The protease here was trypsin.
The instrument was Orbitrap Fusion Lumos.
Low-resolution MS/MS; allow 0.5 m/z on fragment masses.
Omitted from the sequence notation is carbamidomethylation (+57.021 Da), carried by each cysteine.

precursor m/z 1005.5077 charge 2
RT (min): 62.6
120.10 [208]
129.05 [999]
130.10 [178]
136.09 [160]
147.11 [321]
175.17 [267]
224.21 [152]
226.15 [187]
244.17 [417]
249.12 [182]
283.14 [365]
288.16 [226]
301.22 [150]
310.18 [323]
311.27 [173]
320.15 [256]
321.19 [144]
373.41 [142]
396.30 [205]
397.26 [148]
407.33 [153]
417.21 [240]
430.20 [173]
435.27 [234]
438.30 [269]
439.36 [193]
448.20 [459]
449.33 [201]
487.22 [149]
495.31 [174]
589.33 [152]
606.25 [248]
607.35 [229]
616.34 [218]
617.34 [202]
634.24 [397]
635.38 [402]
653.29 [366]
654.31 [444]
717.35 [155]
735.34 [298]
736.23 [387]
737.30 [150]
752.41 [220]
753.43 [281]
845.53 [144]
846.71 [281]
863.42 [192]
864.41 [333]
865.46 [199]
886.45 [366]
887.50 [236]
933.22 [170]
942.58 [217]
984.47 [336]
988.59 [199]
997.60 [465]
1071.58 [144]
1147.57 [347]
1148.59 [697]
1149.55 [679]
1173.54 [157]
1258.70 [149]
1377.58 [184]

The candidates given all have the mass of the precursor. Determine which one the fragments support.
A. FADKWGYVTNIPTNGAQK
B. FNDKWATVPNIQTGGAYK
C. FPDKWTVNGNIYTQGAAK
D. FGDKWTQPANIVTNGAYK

Option: D; peptide: FGDKWTQPANIVTNGAYK. The number of matched b and y ions is 3 for A, 8 for B, 2 for C and 14 for D.

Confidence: very high
Marked peaks:
- y(1)-H2O, 129.05
- Y immonium, 136.09
- y(1), 147.11
- y(2), 310.18
- b(3), 320.15
- b(4)-H2O, 430.20
- y(4), 438.30
- b(4), 448.20
- a(5), 606.25
- b(5)-H2O, 616.34
- b(5), 634.24
- y(6), 653.29
- b(6)-H2O, 717.35
- b(6), 735.34
- y(7), 752.41
- b(7), 863.42
- y(8), 865.46
- b(8)-H2O, 942.58
- y(11), 1147.57
- b(11), 1258.70